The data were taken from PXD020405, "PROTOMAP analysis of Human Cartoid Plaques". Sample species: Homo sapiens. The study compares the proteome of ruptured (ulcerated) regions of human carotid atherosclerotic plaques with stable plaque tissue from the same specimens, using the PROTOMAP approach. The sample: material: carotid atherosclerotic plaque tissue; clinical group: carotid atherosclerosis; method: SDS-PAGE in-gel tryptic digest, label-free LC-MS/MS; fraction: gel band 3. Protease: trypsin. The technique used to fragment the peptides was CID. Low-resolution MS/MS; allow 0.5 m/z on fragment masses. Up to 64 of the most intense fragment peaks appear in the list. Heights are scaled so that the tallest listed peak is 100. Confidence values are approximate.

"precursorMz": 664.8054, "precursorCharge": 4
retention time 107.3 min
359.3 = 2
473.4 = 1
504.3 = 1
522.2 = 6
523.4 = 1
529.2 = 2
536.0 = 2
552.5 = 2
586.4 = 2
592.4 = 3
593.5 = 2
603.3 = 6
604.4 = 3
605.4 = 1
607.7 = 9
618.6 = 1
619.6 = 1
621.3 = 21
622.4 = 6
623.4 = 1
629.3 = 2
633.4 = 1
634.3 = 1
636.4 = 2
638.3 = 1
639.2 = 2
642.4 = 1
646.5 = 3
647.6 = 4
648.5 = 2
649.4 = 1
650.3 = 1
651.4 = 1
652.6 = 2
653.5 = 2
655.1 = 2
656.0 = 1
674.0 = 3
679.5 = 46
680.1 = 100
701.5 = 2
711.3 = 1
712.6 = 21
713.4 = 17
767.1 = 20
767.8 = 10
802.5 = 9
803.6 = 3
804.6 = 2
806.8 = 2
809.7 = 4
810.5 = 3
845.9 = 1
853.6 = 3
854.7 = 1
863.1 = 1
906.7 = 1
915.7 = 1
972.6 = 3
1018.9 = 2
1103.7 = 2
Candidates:
1. DDQYVPQC(+57.02)DDLGHFIPLQC(+71.04)HGK - 0.35
Neutral mass: 2655.192 Da
Annotated peaks:
359.3 = 2 "b3"
473.4 = 1 "n/a"
504.3 = 1 "n/a"
522.2 = 6 "b4"
523.4 = 1 "b4 isotope"
529.2 = 2 "n/a"
536.0 = 2 "n/a"
552.5 = 2 "n/a"
586.4 = 2 "n/a"
592.4 = 3 "n/a"
593.5 = 2 "n/a"
603.3 = 6 "b5-H2O"
604.4 = 3 "n/a"
605.4 = 1 "n/a"
607.7 = 9 "n/a"
618.6 = 1 "n/a"
619.6 = 1 "n/a"
621.3 = 21 "b5"
622.4 = 6 "b5 isotope"
623.4 = 1 "n/a"
629.3 = 2 "n/a"
633.4 = 1 "n/a"
634.3 = 1 "n/a"
636.4 = 2 "n/a"
638.3 = 1 "n/a"
639.2 = 2 "n/a"
642.4 = 1 "n/a"
646.5 = 3 "n/a"
647.6 = 4 "n/a"
648.5 = 2 "n/a"
649.4 = 1 "n/a"
650.3 = 1 "n/a"
651.4 = 1 "n/a"
652.6 = 2 "n/a"
653.5 = 2 "n/a"
655.1 = 2 "n/a"
656.0 = 1 "n/a"
674.0 = 3 "n/a"
679.5 = 46 "y17(3+)"
680.1 = 100 "n/a"
701.5 = 2 "b6-NH3"
711.3 = 1 "n/a"
712.6 = 21 "y18(3+)"
713.4 = 17 "n/a"
767.1 = 20 "y19(3+)"
767.8 = 10 "n/a"
802.5 = 9 "n/a"
803.6 = 3 "n/a"
804.6 = 2 "n/a"
806.8 = 2 "n/a"
809.7 = 4 "y20(3+)"
810.5 = 3 "n/a"
845.9 = 1 "n/a"
853.6 = 3 "y7"
854.7 = 1 "y7 isotope"
863.1 = 1 "n/a"
906.7 = 1 "n/a"
915.7 = 1 "n/a"
972.6 = 3 "n/a"
1018.9 = 2 "n/a"
1103.7 = 2 "n/a"